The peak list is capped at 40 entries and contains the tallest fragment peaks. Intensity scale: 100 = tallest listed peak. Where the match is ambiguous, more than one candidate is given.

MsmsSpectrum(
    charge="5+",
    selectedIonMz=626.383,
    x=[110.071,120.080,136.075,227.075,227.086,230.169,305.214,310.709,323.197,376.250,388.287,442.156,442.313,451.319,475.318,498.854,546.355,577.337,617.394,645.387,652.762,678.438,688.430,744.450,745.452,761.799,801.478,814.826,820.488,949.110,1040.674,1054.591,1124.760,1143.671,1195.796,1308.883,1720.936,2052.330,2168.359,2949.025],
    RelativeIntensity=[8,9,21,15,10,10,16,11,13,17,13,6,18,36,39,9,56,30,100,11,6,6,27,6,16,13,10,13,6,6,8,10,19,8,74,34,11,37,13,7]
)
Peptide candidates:
#1 (+304.21)-AVAAAGTDDPDK(+304.21)VIAQLK(+304.21)K(+304.21) [confident, 99%]
Theoretical neutral mass: 3126.8759 Da
Explained intensity: 67%
Cleavages seen: 14 of 18
Measured neutral mass: 3126.879 Da
Fragment matches: 305.214 -> intact tag, 376.250 -> b1, 442.313 -> y2(2+), 451.319 -> y1, 475.318 -> b2, 498.854 -> y3(2+), 546.355 -> b3, 617.394 -> b4, 645.387 -> PDK(+304.21) internal, 688.430 -> b5, 744.450 -> PDK(+304.21)V internal, 745.452 -> b6, 1124.760 -> y4, 1195.796 -> y5, 1308.883 -> y6, 1720.936 -> b12, 2052.330 -> y10

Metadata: Proteolytic enzyme: trypsin. Source instrument: Orbitrap Exploris 480. The software merged each recognised isotope cluster into one peak at charge 1.